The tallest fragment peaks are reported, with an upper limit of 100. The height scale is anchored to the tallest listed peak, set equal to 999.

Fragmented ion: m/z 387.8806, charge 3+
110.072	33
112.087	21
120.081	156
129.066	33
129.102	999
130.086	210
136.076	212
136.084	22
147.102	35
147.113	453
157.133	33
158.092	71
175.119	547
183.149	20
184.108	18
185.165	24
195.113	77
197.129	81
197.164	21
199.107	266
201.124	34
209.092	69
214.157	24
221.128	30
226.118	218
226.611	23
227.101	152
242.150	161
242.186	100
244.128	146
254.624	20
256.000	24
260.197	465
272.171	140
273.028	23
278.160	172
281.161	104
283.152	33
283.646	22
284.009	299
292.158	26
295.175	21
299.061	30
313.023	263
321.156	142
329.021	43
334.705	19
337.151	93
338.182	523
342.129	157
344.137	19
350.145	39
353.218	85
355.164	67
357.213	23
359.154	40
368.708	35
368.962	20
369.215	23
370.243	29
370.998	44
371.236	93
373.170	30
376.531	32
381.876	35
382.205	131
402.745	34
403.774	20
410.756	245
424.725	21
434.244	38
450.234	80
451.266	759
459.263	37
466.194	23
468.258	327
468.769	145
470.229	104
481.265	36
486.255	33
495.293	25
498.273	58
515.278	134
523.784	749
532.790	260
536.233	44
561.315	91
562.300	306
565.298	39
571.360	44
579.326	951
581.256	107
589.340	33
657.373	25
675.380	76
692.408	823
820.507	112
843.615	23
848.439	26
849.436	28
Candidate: PEDKLQIYR
Assignment confidence: 0.99
Modified residues: none | Share of listed intensity explained: 56% | Bonds covered: 8 of 8 | Taxon: Homo sapiens | Precursor neutral mass: 1160.620 Da | Order not fixed by the main ion series: none
What each peak is: 112.087 = R-NH3 immonium, 136.076 = Y immonium, 158.092 = y1-NH3, 175.119 = y1, 199.107 = a2, 209.092 = b2-H2O, 214.157 = int LQ-CO, 226.611 = b4-H2O^2, 227.101 = b2, 242.150 = int LQ, 242.186 = int KL, 244.128 = int DK, 283.152 = b5-H2O^2, 283.646 = b5-NH3^2, 292.158 = b5^2, 321.156 = y2-NH3, 338.182 = y2, 342.129 = b3, 355.164 = int EDK-H2O, 357.213 = int DKL, 370.243 = int KLQ, 373.170 = int EDK, 381.876 = parent-H2O^3, 382.205 = parent-NH3^3, 410.756 = y6^2, 434.244 = y3-NH3, 451.266 = y3, 459.263 = y7-H2O^2, 470.229 = b4, 486.255 = int EDKL, 523.784 = y8-H2O^2, 532.790 = y8^2, 561.315 = y4-H2O, 562.300 = y4-NH3, 565.298 = b5-H2O, 579.326 = y4, 675.380 = y5-NH3, 692.408 = y5, 820.507 = y6

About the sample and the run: The biological material was derived from Homo sapiens. Fragmentation was carried out by HCD.